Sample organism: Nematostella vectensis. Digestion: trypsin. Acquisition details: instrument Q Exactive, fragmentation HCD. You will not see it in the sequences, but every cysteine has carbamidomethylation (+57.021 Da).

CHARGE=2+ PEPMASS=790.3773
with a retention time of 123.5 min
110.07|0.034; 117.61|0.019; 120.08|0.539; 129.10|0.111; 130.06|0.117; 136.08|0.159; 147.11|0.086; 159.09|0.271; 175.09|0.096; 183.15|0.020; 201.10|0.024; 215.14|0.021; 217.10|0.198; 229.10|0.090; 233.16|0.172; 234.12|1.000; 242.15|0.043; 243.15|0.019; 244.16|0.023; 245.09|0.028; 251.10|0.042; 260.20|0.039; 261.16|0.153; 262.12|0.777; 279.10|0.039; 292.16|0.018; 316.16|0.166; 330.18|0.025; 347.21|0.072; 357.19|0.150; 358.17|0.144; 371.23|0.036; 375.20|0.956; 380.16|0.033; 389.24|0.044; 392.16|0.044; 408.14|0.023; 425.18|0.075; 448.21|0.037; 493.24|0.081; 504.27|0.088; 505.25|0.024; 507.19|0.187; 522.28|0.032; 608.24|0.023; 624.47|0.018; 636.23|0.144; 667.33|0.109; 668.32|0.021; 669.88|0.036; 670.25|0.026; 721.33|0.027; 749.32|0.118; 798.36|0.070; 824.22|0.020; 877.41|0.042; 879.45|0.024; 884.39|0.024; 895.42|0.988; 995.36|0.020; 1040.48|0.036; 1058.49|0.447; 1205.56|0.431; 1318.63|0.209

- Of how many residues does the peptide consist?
  Residue count: 12.

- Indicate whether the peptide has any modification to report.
  No, none.

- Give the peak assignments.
  120.08 is immonium F; 129.10 is y1-H2O; 136.08 is immonium Y; 147.11 is y1; 201.10 is int. PM-CO; 229.10 is int. PM; 233.16 is int. FL-CO; 234.12 is a2; 245.09 is b2-NH3; 251.10 is int. YD-CO; 260.20 is y2; 261.16 is int. FL; 262.12 is b2; 279.10 is int. YD; 347.21 is a3; 357.19 is b3-H2O; 358.17 is b3-NH3; 371.23 is y3-H2O; 375.20 is b3; 389.24 is y3; 392.16 is int. YPM; 408.14 is int. YDE; 448.21 is y7++; 504.27 is y4; 505.25 is b4-NH3; 507.19 is int. PMYD; 522.28 is b4; 636.23 is int. PMYDE; 667.33 is y5; 749.32 is int. PMYDEL; 798.36 is y6; 877.41 is y7-H2O; 895.42 is y7; 1040.48 is y8-H2O; 1058.49 is y8; 1205.56 is y9; 1318.63 is y10

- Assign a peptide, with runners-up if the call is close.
  NFLFYPMYDELK (prob. 99%)